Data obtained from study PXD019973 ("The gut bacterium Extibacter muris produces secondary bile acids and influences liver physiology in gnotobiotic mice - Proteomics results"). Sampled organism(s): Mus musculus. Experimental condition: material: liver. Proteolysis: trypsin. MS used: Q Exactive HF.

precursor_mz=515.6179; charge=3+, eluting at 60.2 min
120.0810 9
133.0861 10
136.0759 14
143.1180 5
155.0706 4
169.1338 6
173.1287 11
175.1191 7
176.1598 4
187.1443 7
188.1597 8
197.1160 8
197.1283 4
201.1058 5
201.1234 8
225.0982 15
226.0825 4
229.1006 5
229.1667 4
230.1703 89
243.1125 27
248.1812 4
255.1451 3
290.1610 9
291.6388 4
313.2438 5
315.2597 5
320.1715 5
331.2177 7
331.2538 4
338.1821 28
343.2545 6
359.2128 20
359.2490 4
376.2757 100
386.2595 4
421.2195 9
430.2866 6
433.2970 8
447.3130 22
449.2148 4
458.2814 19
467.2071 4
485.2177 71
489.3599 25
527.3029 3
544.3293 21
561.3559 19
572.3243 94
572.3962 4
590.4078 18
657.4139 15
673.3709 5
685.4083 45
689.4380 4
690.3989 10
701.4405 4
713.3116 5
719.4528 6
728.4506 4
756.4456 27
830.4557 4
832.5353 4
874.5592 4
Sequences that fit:
#1 HSLM[Oxidation]PMLETLK[TMT6plex]: 99%
Modified residues: oxidation on M4 and a TMT 6/10/11-plex tag on K11; Chemical formula: C65[13C]4H118N15[15N]O19S2; Precursor mass error: +0.9 ppm; Matched intensity: 46%; Source protein: Apolipoprotein A-I (Apoa1, Q00623); Protein's organism: Mus musculus; Observed mass: 1543.832 Da; Residues whose order the peaks leave open: H1-S2
Peak identities:
  376.28 y1
  230.17 cleaved tag
  485.22 b4
  338.18 b3
  243.11 b4^2
  489.36 y2
  590.41 y3
  225.10 b2
  421.22 b4-CH4SO
  719.45 y4
  320.17 b3-H2O
  713.31 b6
  572.40 y3-H2O
  832.54 y5
  701.44 y4-H2O
  359.25 y1-NH3
  291.64 b5^2
  467.21 b4-H2O